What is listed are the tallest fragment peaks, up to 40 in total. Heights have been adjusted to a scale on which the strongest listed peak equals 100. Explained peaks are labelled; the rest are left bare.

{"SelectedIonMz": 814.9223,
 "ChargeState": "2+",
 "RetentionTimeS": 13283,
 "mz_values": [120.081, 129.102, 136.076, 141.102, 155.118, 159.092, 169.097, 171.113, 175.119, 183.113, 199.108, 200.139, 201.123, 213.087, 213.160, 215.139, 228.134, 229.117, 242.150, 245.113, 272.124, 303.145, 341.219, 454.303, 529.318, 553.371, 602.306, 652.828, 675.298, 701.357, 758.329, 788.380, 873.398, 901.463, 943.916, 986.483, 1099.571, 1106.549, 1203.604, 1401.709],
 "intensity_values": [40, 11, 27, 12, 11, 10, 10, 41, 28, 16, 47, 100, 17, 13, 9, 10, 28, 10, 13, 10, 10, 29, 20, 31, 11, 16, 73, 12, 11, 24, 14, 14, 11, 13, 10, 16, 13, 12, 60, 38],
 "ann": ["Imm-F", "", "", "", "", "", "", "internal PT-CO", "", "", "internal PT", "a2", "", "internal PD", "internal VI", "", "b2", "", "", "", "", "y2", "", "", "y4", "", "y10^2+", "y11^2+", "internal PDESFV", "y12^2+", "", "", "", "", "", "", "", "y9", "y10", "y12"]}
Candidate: NIPTPDESFVIIHF
Estimated confidence: probable
Next best: none close
Modifications: none
Precursor error: +3.3 ppm
Explained intensity: 61%
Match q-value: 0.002
Measured neutral mass: 1627.830 Da
Cleavage: one end was not made by the enzyme

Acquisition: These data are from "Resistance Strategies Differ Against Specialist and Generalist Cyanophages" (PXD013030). Sample conditions: organism: Synechococcus; treatment: cyanophage infection. The protease here was trypsin. Fragmentation: HCD; instrument: Q Exactive.